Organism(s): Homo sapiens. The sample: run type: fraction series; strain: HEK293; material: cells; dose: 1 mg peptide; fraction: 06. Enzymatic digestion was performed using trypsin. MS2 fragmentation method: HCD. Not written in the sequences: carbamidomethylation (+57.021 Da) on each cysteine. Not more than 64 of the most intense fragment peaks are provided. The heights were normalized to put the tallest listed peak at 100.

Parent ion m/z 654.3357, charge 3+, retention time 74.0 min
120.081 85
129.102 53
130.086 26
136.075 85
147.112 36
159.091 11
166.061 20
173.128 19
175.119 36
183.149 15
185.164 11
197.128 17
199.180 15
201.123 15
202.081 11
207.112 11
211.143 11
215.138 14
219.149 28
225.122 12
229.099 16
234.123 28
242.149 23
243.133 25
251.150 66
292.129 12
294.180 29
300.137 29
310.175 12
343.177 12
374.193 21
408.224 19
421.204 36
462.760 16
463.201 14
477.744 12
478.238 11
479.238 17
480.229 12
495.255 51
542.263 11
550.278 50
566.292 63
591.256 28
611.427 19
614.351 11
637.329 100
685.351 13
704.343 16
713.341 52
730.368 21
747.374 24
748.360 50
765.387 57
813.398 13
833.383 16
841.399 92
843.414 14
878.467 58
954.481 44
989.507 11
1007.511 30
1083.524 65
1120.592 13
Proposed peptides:
#1 IHPMAYQLQ(+0.98)LQAASNFK [secure, 99%]
Modified residues: deamidation on Q9 | Formula: C89H137N23O25S | Calculated monoisotopic mass: 1959.9877 Da | Share of listed intensity explained: 78% | From protein: Casein kinase II subunit beta (CSNK2B, P67870) | Residues: 192-208 | Taxon: Homo sapiens | Residues the ladder does not order: I1-H2, P3-M4
Assigned peaks: 147.112 -> y(1), 294.180 -> y(2), 408.224 -> y(3), 495.255 -> y(4), 566.292 -> y(5), 637.329 -> y(6), 765.387 -> y(7), 878.467 -> y(8), 1007.511 -> y(9), 1120.592 -> y(10), 251.150 -> b(2), 479.238 -> b(4), 550.278 -> b(5), 713.341 -> b(6), 841.399 -> b(7), 421.204 -> b(7)++, 954.481 -> b(8), 477.744 -> b(8)++, 1083.524 -> b(9), 542.263 -> b(9)++, 129.102 -> y(1)-H2O, 130.086 -> y(1)-NH3, 747.374 -> y(7)-H2O, 748.360 -> y(7)-NH3, 374.193 -> y(7)-H2O++, 989.507 -> y(9)-H2O, 685.351 -> a(6), 202.081 -> int SN, 215.138 -> int LQ(+0.98)-CO, 229.099 -> int PM, 242.149 -> int QL, 243.133 -> int LQ(+0.98), 292.129 -> int YQ, 300.137 -> int PMA, 463.201 -> int PMAY, 591.256 -> int PMAYQ, 704.343 -> int PMAYQL, 120.081 -> imm F, 136.075 -> imm Y